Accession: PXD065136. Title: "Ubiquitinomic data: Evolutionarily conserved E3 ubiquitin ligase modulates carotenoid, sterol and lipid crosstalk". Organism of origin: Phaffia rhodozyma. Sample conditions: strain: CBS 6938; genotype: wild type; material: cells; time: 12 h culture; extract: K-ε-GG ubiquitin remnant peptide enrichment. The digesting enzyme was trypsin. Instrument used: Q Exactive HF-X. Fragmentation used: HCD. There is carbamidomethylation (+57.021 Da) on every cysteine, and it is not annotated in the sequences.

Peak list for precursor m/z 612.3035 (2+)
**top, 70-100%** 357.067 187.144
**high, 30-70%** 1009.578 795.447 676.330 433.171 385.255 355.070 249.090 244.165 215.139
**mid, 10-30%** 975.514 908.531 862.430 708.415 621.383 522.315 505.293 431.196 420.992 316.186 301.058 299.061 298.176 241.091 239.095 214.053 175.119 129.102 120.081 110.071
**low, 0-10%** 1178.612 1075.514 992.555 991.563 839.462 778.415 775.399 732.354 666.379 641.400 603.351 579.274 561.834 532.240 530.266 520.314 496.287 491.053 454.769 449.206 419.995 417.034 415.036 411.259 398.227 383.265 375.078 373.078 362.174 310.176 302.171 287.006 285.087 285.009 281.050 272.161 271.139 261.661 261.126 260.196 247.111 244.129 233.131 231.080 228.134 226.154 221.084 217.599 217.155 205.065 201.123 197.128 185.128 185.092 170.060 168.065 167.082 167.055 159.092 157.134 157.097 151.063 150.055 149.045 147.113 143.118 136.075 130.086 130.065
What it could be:
- TM(+15.99)LSVPGYDPK | very strong, 99%
Molecular formula: C54H86N12O18S | Error: +1.7 ppm | Bonds covered: 7 of 10 | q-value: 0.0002 | Protein: Valine--tRNA ligase, mitochondrial (A0A0F7SVW6) | Location: 318-328
Assignments: y1 (147.11), y2 (244.17), y5 (579.27), y6 (676.33), y7 (775.40), y8 (862.43), y9 (975.51), b2 (249.09), b3 (362.17), b4 (449.21), y1-H2O (129.10), y1-NH3 (130.09), y2-H2O (226.15), b2-CH4SO (185.09), b2-H2O (231.08), b3-CH4SO (298.18), b4-H2O (431.20), b5-H2O (530.27), immonium Y (136.08)